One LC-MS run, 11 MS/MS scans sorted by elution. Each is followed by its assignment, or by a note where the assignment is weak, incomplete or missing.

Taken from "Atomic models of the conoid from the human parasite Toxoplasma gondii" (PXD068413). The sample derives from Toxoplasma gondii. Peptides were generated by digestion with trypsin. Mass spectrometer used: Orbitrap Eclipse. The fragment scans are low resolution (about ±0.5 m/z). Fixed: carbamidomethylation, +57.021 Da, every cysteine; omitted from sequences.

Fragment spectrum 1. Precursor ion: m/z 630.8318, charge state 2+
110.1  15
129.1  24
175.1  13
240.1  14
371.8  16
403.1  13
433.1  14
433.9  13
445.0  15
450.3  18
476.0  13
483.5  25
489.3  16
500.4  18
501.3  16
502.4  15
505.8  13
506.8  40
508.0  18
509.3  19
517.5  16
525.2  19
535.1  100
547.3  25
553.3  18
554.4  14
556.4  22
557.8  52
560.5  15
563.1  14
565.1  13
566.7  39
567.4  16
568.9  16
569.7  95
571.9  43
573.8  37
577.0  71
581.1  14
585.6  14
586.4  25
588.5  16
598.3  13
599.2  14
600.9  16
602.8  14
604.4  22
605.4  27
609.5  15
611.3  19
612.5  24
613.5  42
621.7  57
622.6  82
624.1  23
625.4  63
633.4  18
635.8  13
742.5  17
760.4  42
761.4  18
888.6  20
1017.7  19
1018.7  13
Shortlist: {"KDEKEAASGVAR": 0.90}
Fragment annotation:
| m/z | ion |
|---|---|
| 621.7 | precursor-H2O++ |
| 613.5 | b5-NH3+ |
| 760.4 | y8+ |
| 566.7 | y11++ |
| 612.5 | b5-H2O+ |
| 888.6 | y9+ |
| 1017.7 | y10+ |
| 761.4 | y8+ isotope |
| 742.5 | y8-H2O+ |
| 489.3 | y5+ |
| 560.5 | y6+ |
| 445.0 | y9++ |
| 1018.7 | y10+ isotope |
| 175.1 | y1+ |

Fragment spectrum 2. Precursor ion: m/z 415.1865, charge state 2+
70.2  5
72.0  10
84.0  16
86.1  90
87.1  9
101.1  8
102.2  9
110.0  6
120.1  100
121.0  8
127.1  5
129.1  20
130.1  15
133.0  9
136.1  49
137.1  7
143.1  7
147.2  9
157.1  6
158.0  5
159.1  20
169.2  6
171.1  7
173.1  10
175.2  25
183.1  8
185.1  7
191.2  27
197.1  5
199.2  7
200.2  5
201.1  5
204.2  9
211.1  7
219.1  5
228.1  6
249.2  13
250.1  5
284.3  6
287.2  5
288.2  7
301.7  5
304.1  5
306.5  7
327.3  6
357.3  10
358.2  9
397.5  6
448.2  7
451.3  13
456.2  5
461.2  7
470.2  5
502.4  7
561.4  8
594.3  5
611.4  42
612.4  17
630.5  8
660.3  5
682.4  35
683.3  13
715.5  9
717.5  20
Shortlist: none found

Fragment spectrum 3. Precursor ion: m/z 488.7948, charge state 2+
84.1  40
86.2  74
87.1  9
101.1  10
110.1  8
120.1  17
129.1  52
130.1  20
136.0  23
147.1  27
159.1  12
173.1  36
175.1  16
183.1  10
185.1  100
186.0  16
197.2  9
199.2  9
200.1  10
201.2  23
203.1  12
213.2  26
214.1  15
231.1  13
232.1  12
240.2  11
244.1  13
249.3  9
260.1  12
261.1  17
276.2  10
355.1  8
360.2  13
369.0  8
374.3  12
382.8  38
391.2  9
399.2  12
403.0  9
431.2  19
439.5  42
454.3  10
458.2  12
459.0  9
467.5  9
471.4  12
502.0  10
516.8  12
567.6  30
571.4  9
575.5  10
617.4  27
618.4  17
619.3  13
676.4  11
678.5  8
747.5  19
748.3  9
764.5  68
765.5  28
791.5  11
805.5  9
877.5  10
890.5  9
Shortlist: {"VLFKDLNK": 0.90}
Fragment annotation:
| m/z | ion |
|---|---|
| 185.1 | a2+ |
| 86.2 | Imm-L/I |
| 764.5 | y6+ |
| 129.1 | y1-H2O+ |
| 439.5 | y7++ |
| 382.8 | y6++ |
| 765.5 | y6+ isotope |
| 147.1 | y1+ |
| 617.4 | y5+ |
| 213.2 | b2+ |
| 747.5 | y6-NH3+ |
| 120.1 | Imm-F |
| 261.1 | y2+ |
| 244.1 | y2-NH3+ |
| 360.2 | b3+ |
| 374.3 | y3+ |
| 471.4 | b4-NH3+ |
| 877.5 | y7+ |
| 748.3 | y6-NH3+ isotope |

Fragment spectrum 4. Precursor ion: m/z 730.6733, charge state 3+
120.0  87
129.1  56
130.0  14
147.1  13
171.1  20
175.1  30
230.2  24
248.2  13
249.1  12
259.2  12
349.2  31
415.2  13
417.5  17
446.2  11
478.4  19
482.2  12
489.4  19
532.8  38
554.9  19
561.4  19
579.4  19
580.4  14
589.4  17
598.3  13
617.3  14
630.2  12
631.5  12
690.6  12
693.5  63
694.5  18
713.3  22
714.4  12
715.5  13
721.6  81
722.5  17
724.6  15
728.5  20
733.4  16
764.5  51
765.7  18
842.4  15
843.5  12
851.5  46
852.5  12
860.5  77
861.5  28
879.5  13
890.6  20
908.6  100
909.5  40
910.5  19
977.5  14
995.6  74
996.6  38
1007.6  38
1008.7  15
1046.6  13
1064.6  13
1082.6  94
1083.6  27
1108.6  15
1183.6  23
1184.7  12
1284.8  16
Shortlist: not identified

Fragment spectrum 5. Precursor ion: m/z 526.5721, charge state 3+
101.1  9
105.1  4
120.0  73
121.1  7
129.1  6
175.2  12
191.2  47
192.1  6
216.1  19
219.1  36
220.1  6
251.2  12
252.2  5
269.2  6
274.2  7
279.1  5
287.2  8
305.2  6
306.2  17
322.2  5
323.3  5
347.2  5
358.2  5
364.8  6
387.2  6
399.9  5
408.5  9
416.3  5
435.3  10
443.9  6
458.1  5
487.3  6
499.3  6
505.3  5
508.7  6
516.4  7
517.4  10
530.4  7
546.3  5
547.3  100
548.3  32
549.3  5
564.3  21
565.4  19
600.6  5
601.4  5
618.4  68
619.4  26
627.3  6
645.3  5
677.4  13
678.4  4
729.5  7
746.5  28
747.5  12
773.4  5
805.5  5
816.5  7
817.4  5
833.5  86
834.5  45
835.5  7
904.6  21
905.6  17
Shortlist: unidentified

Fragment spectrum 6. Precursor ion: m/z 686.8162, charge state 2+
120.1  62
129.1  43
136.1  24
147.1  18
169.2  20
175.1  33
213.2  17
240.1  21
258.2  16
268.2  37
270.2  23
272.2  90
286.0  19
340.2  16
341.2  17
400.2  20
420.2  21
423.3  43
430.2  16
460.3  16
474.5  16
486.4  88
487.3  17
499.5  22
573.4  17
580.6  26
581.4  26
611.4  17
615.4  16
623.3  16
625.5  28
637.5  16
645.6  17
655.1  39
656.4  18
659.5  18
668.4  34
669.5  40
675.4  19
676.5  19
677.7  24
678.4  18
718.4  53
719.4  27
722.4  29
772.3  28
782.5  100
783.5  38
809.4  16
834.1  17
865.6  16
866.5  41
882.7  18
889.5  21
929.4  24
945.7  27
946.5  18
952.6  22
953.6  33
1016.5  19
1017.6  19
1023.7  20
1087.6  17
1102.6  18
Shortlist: none found

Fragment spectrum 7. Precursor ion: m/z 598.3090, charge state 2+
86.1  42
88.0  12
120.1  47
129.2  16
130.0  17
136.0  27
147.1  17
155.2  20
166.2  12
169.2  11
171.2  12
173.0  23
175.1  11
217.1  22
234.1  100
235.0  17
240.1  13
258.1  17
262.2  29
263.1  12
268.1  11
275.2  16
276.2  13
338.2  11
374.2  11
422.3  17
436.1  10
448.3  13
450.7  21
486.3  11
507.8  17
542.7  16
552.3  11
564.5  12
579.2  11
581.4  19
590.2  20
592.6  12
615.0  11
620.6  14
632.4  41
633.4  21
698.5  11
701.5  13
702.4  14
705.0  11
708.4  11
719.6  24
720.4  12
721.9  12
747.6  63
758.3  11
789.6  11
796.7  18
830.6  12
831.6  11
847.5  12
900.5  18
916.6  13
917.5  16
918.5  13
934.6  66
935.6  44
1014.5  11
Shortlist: {"NFSQSPLFQK": 0.99}
Fragment annotation:
| m/z | ion |
|---|---|
| 234.1 | a2+ |
| 934.6 | y8+ |
| 120.1 | Imm-F |
| 935.6 | y8+ isotope |
| 86.1 | Imm-L/I |
| 632.4 | y5+ |
| 262.2 | b2+ |
| 719.6 | y6+ |
| 633.4 | y5+ isotope |
| 422.3 | y3+ |
| 147.1 | y1+ |
| 129.2 | y1-H2O+ |
| 275.2 | y2+ |
| 702.4 | y6-NH3+ |
| 701.5 | y6-H2O+ |
| 720.4 | y6+ isotope |
| 847.5 | y7+ |

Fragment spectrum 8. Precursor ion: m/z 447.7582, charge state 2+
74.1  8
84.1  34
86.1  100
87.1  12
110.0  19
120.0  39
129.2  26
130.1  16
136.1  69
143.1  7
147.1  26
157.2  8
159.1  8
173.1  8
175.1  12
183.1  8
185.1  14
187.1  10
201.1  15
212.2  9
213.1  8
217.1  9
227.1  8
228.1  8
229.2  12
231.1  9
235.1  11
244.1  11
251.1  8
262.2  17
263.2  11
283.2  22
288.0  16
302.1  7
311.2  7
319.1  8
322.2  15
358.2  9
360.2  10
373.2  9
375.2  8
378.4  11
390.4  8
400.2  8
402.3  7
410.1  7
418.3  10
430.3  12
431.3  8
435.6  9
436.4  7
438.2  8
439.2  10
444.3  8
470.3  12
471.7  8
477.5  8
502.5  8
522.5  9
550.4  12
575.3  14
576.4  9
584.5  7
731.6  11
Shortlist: {"YFNPLIK": 0.65, "LSTAFSIR": 0.05, "other": 0.30}
Fragment annotation (best match):
| m/z | ion |
|---|---|
| 86.1 | Imm-L/I |
| 120.0 | Imm-F |
| 147.1 | y1+ |
| 129.2 | y1-H2O+ |
| 283.2 | a2+ |
| 470.3 | y4+ |
| 731.6 | y6+ |
| 373.2 | y3+ |
| 584.5 | y5+ |
| 311.2 | b2+ |

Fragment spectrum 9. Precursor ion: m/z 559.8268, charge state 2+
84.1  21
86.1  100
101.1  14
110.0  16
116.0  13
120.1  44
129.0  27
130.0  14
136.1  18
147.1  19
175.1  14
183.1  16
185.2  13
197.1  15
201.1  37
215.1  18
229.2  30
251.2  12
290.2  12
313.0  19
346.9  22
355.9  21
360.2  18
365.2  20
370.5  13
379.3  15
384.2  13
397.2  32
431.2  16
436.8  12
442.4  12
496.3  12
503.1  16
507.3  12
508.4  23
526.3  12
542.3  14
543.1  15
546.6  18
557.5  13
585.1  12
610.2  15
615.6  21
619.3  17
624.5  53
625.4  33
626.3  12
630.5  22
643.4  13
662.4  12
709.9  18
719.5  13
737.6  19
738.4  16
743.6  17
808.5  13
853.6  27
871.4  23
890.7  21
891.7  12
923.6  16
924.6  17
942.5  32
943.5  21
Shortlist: unidentified

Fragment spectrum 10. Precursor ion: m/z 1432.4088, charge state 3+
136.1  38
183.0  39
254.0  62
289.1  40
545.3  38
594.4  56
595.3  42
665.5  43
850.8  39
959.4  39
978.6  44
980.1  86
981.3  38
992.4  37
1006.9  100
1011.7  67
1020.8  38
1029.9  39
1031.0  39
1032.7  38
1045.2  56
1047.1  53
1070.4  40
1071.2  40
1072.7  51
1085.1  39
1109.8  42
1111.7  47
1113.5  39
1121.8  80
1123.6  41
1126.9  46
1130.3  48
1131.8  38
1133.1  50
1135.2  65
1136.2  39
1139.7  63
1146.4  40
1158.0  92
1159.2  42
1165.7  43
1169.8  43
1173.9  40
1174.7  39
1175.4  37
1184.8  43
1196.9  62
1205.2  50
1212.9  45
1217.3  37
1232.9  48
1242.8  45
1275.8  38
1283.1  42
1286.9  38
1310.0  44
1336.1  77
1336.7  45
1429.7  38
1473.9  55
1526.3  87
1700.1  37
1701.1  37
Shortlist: not identified

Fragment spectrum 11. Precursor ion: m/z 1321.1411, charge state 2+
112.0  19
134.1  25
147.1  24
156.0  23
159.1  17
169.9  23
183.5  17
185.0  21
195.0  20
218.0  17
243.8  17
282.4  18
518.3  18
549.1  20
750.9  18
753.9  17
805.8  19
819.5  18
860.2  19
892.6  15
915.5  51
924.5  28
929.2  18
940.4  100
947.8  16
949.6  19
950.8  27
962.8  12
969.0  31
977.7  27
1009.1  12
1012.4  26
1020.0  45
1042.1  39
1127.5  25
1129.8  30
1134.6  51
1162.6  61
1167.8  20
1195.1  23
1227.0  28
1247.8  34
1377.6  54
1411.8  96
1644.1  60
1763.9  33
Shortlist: unidentified